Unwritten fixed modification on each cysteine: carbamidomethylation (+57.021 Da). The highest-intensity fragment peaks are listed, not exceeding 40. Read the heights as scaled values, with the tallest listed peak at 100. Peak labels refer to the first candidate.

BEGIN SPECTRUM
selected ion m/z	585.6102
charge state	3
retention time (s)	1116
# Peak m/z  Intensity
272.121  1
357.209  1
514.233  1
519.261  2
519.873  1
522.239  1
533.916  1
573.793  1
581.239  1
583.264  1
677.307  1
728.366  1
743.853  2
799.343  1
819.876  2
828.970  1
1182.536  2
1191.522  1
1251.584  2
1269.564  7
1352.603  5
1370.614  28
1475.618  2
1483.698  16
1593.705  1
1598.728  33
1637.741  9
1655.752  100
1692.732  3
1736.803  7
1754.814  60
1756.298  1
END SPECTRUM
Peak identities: y6 at 728.366 | y10 at 1182.536 | y11 +S at 1269.564 | y12 +T at 1370.614 | y13 +L at 1483.698 | y14 +D at 1598.728 | y15 +G at 1655.752 | b3 +VGD at 272.121 | b10(2+) at 514.233 | y10-NH3(2+) at 583.264 | y12-H2O at 1352.603 | y12-NH3(2+) at 677.307 | y15-H2O at 1637.741 | y15-NH3(2+) at 819.876 | prec at 1754.814
Candidate sequences: {"VGDLTSSHTEYSVMTK": "probable"}
Precursor error: -6.0 ppm
Share of listed intensity explained: 90%
Backbone bonds with an ion: 7 of 15
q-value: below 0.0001
From protein: PX domain-containing protein (PDIGIT_LOCUS8924, A0A9W4XLC3)
Taxon: Periconia digitata
Order not shown by the fragments: S7-E10, Y11-K16

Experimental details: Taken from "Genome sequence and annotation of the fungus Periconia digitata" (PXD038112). organism=Periconia digitata. Sample details: strain: Y3 (CNCM I-4278); material: mycelium. Enzymatic digestion was performed using trypsin. These spectra were measured on timsTOF Pro.